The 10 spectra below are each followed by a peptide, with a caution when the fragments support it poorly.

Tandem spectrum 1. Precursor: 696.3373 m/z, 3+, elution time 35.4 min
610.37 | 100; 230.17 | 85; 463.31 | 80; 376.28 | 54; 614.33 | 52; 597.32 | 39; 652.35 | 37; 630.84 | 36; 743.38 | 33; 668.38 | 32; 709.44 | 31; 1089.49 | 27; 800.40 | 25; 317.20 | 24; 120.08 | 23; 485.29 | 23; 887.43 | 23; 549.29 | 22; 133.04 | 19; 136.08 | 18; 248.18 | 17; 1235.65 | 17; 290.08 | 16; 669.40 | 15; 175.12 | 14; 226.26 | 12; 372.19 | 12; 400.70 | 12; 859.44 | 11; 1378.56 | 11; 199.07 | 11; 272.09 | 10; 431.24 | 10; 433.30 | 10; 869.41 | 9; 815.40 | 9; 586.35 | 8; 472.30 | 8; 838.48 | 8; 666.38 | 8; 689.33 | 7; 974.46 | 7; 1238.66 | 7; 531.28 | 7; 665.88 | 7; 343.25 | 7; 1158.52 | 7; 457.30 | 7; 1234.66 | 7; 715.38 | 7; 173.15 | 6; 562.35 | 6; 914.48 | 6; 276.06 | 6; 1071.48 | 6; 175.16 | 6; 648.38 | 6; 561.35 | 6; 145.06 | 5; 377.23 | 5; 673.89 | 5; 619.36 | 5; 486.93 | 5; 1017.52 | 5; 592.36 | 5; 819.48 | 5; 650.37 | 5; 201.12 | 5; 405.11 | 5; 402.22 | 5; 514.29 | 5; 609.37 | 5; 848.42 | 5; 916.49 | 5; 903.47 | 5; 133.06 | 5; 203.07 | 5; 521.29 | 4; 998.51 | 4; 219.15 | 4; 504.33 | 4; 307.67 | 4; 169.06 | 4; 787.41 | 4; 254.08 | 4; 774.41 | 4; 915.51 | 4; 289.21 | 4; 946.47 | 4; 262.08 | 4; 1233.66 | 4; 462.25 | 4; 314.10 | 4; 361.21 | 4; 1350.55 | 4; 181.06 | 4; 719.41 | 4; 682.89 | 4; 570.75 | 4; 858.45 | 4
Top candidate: (tmt)-SPAEEGSSDC(cam)EVFSK(tmt) (99%)
Theoretical neutral mass: 2085.9930 Da; Cleavages seen: 13 of 14; Stretches of unproven order: P2-A3
Marked peaks:
mz,ion
610.37,y3
230.17,cleaved tag
463.31,y2
376.28,y1
614.33,b4
743.38,b5
709.44,y4
1089.49,b9
800.40,b6
317.20,b1
120.08,immonium F
485.29,b3
887.43,b7
133.04,immonium C(cam)
290.08,internal-C(cam)E
1378.56,b11
869.41,b7-H2O
838.48,y5
974.46,b8
457.30,a3
715.38,a5
276.06,internal-DC(cam)
1071.48,b9-H2O
145.06,internal-GS
592.36,y3-H2O
405.11,internal-DC(cam)E
203.07,internal-SD
998.51,y6
289.21,a1
262.08,internal-C(cam)E-CO

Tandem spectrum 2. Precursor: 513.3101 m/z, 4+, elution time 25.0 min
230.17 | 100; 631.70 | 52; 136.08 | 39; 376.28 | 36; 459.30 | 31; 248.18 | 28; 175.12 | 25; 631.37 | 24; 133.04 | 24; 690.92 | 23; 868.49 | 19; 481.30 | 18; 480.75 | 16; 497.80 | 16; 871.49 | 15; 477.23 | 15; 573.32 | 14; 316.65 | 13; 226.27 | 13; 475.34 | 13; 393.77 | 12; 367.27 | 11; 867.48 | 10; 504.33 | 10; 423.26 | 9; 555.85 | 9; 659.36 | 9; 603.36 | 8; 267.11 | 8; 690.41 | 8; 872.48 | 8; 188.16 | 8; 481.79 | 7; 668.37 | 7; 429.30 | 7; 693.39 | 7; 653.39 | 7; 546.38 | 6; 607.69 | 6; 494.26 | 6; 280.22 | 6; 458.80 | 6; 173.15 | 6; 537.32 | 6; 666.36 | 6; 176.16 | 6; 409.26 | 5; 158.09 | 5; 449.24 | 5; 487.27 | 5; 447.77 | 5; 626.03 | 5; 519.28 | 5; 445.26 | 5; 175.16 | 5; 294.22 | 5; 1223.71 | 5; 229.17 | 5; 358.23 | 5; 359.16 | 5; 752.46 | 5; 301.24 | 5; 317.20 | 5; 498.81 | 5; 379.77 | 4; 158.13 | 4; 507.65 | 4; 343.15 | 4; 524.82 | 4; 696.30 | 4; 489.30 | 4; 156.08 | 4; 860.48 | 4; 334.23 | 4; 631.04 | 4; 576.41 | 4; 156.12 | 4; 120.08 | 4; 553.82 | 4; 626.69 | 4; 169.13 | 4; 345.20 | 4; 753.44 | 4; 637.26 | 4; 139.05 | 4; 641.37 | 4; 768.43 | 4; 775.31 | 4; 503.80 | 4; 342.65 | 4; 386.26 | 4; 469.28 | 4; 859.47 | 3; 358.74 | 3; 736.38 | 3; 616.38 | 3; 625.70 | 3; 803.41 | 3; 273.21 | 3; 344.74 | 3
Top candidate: (tmt)-K(tmt)EEVEEN(deam)K(tmt)K(tmt) (75%)
Marked peaks:
mz,ion
230.17,cleaved tag
376.28,y1
367.27,y2++
423.26,b3++
659.36,b7++
603.36,y6++
537.32,b5++
294.22,b1++
553.82,y5++
358.74,b2++

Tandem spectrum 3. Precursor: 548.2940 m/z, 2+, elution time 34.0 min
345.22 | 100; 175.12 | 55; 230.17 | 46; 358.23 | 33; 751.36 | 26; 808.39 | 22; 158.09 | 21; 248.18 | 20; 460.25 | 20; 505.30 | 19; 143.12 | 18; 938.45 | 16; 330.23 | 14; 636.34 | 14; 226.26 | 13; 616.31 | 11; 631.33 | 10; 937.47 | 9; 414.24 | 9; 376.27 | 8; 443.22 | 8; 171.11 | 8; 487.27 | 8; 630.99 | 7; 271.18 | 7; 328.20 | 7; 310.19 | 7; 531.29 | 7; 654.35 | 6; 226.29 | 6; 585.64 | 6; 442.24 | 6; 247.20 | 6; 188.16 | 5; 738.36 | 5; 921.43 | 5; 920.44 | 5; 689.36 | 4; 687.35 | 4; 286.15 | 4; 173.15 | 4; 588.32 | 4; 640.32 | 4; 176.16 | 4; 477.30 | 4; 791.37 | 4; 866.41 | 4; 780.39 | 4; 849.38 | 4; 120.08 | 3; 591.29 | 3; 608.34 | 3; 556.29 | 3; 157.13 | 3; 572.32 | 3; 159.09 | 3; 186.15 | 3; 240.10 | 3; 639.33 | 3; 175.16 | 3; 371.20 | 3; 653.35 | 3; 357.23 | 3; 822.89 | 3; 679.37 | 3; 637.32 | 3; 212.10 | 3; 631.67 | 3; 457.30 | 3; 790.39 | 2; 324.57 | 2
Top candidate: (tmt)-QFMN(deam)GIR (99%)
Theoretical neutral mass: 1094.5746 Da; Cleavages seen: 6 of 6; Stretches of unproven order: none
Marked peaks:
mz,ion
345.22,y3
175.12,y1
230.17,cleaved tag
358.23,b1
751.36,b4
808.39,b5
158.09,y1-NH3
460.25,y4
505.30,b2
143.12,internal-GI-CO
330.23,a1
636.34,b3
443.22,y4-NH3
171.11,internal-GI
271.18,y2-NH3
328.20,y3-NH3
442.24,y4-H2O
738.36,y6
477.30,a2
780.39,a5
120.08,immonium F
591.29,y5
608.34,a3

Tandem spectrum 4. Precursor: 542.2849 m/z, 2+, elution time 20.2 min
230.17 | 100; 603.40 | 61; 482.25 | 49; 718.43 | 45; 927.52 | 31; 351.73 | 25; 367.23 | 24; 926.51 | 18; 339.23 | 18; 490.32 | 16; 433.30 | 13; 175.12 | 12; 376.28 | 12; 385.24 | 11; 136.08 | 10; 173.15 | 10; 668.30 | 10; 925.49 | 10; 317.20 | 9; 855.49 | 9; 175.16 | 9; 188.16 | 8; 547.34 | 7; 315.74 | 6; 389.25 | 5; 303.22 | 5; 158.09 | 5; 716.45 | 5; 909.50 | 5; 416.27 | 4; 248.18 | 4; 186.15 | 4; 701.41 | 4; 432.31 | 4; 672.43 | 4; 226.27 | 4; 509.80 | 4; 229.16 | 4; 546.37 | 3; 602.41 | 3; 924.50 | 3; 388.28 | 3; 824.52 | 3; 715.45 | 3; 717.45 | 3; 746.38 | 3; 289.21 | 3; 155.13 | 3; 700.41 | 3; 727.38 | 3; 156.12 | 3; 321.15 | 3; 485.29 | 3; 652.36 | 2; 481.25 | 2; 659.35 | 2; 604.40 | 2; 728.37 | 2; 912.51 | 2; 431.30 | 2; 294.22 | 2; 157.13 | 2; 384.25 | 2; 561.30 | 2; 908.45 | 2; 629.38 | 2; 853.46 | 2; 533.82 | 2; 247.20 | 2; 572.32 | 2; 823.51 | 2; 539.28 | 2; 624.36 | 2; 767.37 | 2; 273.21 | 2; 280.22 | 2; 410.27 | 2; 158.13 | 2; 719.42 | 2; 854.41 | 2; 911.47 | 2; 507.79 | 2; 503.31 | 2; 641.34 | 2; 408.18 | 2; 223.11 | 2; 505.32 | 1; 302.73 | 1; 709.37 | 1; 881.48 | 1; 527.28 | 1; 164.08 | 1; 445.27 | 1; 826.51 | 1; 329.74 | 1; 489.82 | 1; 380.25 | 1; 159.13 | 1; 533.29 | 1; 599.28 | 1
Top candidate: (tmt)-SVS(-h2o)SSSYR (30%) / (tmt)-SVSS(-h2o)SSYR (5%)
Same sequence; the site is what is uncertain.
Marked peaks (best match):
mz,ion
230.17,cleaved tag
175.12,y1
136.08,immonium Y
668.30,y6
317.20,b1
158.09,y1-NH3
416.27,b2
388.28,a2
746.38,b6
289.21,a1
321.15,y2-NH3
485.29,b3
659.35,b5
728.37,b6-H2O
572.32,b4
767.37,y7
641.34,b5-H2O
408.18,y3-NH3
599.28,y5

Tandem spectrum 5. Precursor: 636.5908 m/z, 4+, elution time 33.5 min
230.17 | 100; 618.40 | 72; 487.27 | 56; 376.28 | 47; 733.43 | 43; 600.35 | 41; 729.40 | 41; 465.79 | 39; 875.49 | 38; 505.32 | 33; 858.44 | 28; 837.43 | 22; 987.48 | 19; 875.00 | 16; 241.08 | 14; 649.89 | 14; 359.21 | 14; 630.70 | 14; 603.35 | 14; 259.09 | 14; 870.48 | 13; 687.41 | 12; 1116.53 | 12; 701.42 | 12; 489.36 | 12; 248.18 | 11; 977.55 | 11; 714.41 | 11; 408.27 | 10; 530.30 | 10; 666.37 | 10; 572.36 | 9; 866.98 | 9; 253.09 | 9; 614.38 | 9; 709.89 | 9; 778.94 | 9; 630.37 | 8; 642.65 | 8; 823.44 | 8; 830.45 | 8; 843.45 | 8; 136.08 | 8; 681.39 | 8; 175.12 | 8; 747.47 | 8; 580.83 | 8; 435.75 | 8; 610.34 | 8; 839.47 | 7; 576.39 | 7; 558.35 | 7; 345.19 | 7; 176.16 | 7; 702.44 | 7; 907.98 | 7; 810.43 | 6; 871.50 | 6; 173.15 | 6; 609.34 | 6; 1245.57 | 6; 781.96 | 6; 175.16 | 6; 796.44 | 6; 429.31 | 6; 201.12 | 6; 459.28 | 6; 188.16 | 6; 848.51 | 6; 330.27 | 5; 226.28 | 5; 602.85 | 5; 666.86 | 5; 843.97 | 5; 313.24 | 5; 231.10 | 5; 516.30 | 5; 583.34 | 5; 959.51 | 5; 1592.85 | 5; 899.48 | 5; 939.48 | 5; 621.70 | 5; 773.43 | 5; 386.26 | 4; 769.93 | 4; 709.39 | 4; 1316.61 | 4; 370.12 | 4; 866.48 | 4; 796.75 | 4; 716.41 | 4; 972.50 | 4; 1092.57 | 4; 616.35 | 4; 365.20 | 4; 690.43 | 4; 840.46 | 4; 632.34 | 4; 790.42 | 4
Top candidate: (tmt)-EQLEEEEEAK(tmt)HN(deam)LEK(tmt) (99%)
Theoretical neutral mass: 2542.3371 Da; Cleavages seen: 14 of 14; Stretches of unproven order: none
Marked peaks:
mz,ion
230.17,cleaved tag
618.40,y3
487.27,b2
376.28,y1
733.43,y4
600.35,b3
729.40,b4
505.32,y2
858.44,b5
837.43,b10++
987.48,b6
241.08,internal-EE-H2O
649.89,y7++
359.21,b1
259.09,internal-EE
870.48,y5
1116.53,b7
714.41,y8++
572.36,a3
253.09,internal-HN(deam)
614.38,y6++
778.94,y9++
642.65,b12+++
830.45,a5
843.45,y10++
681.39,internal-AK(tmt)HN(deam)
435.75,y5++
558.35,internal-EAK(tmt)
907.98,y11++
1245.57,b8
459.28,a2
231.10,internal-EE-CO
583.34,b3-NH3
899.48,y11-NH3++
769.93,y9-H2O++
1316.61,b9
716.41,y4-NH3
972.50,y12++
632.34,precursor-NH3++++

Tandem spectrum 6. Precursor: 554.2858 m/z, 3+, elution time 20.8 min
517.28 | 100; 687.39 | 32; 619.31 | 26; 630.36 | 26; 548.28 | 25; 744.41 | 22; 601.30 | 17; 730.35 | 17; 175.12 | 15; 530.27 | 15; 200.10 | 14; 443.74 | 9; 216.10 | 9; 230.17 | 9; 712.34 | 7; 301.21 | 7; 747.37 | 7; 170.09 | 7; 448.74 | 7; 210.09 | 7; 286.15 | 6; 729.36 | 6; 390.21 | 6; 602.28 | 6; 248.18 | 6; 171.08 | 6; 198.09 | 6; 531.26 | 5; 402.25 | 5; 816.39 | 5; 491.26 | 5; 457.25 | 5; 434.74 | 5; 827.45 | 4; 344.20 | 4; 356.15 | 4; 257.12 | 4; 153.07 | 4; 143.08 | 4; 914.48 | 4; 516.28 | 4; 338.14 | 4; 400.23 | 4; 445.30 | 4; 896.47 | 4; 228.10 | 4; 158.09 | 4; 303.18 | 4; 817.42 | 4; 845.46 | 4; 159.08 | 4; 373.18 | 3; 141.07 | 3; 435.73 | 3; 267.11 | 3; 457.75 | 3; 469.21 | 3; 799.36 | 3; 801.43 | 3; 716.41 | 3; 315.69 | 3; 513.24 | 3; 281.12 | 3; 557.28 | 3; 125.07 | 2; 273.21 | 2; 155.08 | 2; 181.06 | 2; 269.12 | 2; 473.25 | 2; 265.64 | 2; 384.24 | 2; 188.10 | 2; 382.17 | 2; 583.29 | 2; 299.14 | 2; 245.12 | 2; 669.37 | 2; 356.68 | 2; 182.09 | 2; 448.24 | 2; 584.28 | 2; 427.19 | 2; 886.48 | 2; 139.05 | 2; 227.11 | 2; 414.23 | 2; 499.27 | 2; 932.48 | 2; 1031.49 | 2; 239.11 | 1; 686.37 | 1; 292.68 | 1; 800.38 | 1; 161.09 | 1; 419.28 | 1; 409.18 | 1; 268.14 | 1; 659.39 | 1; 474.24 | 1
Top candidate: (tmt)-ATDLGGTS(-h2o)QAGTSQR (80%)
Marked peaks:
mz,ion
517.28,b3
687.39,b5
619.31,y6
630.36,b4
548.28,y5
744.41,b6
601.30,y6-H2O
730.35,y7-NH3
175.12,y1
530.27,y5-H2O
200.10,internal-QA
216.10,internal-SQ
230.17,cleaved tag
301.21,b1
747.37,y7
170.09,internal-S(-h2o)Q-CO
210.09,internal-GTS(-h2o)-H2O
286.15,y2-NH3
729.36,y7-H2O
390.21,y3
602.28,y6-NH3
171.08,internal-TS(-h2o)
198.09,internal-S(-h2o)Q
402.25,b2
816.39,y8
491.26,y4
827.45,b7-H2O
257.12,internal-QAG
153.07,internal-TS(-h2o)-H2O
143.08,internal-TS(-h2o)-CO
914.48,b8
896.47,b8-H2O
228.10,internal-GTS(-h2o)
158.09,y1-NH3
303.18,y2
845.46,b7
159.08,internal-GT
373.18,y3-NH3
141.07,internal-GT-H2O
799.36,y8-NH3
716.41,a6
281.12,internal-TS(-h2o)Q-H2O
273.21,a1
269.12,internal-S(-h2o)QA
473.25,y4-H2O
265.64,y5-H2O++
384.24,b2-H2O
188.10,internal-SQ-CO
299.14,internal-TS(-h2o)Q
669.37,b5-H2O
886.48,a8
499.27,b3-H2O
1031.49,y11
659.39,a5

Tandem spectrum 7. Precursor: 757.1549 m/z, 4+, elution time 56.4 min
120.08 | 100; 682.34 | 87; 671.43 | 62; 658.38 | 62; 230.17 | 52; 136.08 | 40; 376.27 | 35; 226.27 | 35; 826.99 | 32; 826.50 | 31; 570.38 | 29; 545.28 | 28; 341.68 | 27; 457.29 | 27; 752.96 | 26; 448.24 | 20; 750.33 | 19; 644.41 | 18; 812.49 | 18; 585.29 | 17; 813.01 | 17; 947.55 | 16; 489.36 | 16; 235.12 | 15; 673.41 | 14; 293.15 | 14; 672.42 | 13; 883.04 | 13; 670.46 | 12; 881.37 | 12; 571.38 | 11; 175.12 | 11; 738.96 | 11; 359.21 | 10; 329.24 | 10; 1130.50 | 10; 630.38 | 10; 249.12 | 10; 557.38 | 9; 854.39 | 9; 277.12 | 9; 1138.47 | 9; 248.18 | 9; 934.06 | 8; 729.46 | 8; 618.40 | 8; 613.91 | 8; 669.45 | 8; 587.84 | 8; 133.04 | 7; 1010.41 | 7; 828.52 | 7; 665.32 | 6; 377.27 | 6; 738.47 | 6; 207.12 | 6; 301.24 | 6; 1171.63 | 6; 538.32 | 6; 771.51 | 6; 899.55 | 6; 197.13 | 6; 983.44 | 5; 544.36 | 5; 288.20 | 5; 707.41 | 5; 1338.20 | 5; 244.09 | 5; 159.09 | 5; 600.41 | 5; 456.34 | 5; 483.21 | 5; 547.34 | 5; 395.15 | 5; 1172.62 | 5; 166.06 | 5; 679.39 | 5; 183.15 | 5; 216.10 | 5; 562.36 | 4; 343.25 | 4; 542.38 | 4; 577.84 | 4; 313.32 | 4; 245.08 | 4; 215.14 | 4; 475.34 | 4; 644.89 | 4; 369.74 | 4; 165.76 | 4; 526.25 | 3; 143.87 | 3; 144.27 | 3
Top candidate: (tmt)-VQIVSIK(tmt)DYFLEFEGDPHC(cam)LR via the M+2 peak (99%)
Theoretical neutral mass: 3022.5992 Da; Cleavages seen: 17 of 20; Stretches of unproven order: S5-K7, G15-D16
Marked peaks:
mz,ion
120.08,immonium F
682.34,y5
671.43,b8++
230.17,cleaved tag
136.08,immonium Y
826.50,b10++
570.38,b3
341.68,y5++
457.29,b2
752.96,b9++
448.24,y3
585.29,y4
947.55,b12++
235.12,internal-PH
673.41,internal-SIK(tmt)D
293.15,y4++
883.04,b11++
175.12,y1
329.24,b1
1130.50,y9
249.12,internal-EF-CO
854.39,y7
277.12,internal-EF
613.91,b7++
669.45,b4
133.04,immonium C(cam)
665.32,y5-NH3
738.47,b5-H2O
207.12,internal-PH-CO
301.24,a1
1171.63,b16++
983.44,y8
288.20,y2
483.21,y8-H2O++
395.15,internal-PHC(cam)
542.38,a3

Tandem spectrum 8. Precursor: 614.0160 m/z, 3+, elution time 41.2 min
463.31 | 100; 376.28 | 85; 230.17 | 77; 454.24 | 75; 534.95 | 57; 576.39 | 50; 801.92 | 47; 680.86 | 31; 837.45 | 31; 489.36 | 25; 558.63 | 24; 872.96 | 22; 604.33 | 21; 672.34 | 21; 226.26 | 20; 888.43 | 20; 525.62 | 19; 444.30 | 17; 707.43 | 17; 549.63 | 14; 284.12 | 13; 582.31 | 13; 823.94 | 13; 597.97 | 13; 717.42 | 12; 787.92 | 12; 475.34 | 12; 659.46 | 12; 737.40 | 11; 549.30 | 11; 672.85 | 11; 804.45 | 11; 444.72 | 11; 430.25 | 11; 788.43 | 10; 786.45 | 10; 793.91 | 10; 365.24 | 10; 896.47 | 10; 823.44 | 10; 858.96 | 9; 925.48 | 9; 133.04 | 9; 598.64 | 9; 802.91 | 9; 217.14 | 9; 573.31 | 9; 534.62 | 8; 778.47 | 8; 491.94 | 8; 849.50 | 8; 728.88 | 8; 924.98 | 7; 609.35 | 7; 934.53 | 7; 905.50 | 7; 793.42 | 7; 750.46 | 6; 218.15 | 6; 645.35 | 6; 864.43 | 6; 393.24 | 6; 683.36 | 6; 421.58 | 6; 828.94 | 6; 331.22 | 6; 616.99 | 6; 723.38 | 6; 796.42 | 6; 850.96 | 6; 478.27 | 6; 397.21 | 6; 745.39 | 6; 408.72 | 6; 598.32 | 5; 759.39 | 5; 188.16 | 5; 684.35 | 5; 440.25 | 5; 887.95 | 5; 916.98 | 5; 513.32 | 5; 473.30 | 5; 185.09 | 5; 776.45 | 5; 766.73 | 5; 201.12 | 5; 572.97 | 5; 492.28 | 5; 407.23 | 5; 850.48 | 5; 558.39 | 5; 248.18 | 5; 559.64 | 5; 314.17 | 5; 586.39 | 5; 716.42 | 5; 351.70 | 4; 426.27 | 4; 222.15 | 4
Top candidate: (tmt)-TLC(cam)LSTPSSSTVK(tmt) via the M+1 peak (99%)
Theoretical neutral mass: 1838.0225 Da; Cleavages seen: 10 of 12; Stretches of unproven order: P7-S8
Marked peaks:
mz,ion
376.28,y1
230.17,cleaved tag
576.39,y3
604.33,b3
444.30,b2
717.42,b4
475.34,y2
804.45,b5
786.45,b5-H2O
133.04,immonium C(cam)
609.35,y10-H2O++
934.53,y7
905.50,b6
750.46,y5
331.22,b1
776.45,a5
558.39,y3-H2O

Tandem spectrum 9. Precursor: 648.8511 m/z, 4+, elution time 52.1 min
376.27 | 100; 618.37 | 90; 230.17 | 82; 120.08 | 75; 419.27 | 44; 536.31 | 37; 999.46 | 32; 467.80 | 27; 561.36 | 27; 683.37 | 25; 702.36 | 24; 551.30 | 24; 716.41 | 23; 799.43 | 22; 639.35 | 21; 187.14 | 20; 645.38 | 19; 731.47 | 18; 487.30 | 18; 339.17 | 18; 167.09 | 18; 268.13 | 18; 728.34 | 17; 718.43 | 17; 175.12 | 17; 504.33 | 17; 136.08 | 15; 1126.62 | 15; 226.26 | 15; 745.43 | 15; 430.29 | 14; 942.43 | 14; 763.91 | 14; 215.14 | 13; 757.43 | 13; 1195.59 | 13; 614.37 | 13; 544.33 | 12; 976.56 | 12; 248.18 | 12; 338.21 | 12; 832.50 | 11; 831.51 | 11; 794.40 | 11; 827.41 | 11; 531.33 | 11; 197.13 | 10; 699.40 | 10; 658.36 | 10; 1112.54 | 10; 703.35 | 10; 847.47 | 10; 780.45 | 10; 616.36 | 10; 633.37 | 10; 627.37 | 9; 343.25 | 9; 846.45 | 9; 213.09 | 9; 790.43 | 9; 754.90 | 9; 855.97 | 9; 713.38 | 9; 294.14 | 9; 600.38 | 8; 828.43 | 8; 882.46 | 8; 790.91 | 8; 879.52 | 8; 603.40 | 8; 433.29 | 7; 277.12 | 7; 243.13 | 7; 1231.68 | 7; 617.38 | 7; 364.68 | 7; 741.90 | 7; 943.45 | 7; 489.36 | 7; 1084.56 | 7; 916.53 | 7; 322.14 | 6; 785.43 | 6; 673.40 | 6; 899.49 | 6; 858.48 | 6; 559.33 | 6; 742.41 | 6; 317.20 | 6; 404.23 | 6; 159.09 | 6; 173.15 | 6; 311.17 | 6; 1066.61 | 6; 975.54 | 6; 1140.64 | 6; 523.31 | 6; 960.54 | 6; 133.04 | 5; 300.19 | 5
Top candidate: (tmt)-ISNTAISISDH(cam)TALAQFC(cam)K(tmt) (85%)
Theoretical neutral mass: 2591.3783 Da; Cleavages seen: 14 of 18; Stretches of unproven order: I6-S7, I8-D10, A15-Q16
Marked peaks:
mz,ion
376.27,y1
230.17,cleaved tag
120.08,immonium F
536.31,y2
683.37,y3
716.41,b5
799.43,b13++
645.38,b4
430.29,b2
763.91,b12++
544.33,b3
794.40,y4-NH3
847.47,b14-NH3++
627.37,b4-H2O
343.25,b1
754.90,b12-H2O++
855.97,b14++
713.38,b11++
882.46,y5
790.91,b13-NH3++
1231.68,b10
916.53,b7
899.49,b7-NH3
1066.61,y7
133.04,immonium C(cam)

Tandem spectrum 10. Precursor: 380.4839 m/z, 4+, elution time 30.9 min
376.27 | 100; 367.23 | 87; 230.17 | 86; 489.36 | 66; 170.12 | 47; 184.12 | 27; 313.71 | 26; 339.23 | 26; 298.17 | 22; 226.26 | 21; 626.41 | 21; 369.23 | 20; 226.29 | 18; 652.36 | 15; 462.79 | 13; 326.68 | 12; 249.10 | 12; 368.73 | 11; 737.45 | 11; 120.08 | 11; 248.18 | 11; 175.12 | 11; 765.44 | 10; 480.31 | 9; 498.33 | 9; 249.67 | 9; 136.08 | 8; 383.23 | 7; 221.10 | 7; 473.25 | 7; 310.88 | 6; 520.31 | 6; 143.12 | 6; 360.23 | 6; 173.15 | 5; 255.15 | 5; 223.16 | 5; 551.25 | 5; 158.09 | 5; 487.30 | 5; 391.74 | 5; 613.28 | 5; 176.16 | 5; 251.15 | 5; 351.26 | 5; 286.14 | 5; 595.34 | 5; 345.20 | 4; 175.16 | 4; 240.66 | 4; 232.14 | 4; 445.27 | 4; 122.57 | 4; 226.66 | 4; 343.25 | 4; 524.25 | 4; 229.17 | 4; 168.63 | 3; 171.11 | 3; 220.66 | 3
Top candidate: (tmt)-HLN(deam)GLQHLK(tmt) (99%)
Theoretical neutral mass: 1517.9084 Da; Cleavages seen: 8 of 8; Stretches of unproven order: none
Marked peaks:
mz,ion
376.27,y1
367.23,b1
230.17,cleaved tag
489.36,y2
184.12,b1++
313.71,y3++
339.23,a1
298.17,b3++
626.41,y3
369.23,y4-NH3++
652.36,b4
462.79,y6++
326.68,b4++
737.45,y4-NH3
765.44,b5
480.31,b2
383.23,b5++
520.31,y7++
143.12,internal-GL-CO
223.16,internal-HL-CO
251.15,internal-HL
595.34,b3
240.66,b2++
171.11,internal-GL

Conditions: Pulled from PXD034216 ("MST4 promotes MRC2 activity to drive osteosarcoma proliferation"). The sample derives from Homo sapiens. The sample: strain: SaOS-2; material: osteosarcoma cells; tmt mix: MST4 overexpression and empty vector control, three replicates each. The peptides result from digestion with trypsin. Spectra were acquired by HCD fragmentation; the instrument was Orbitrap Fusion.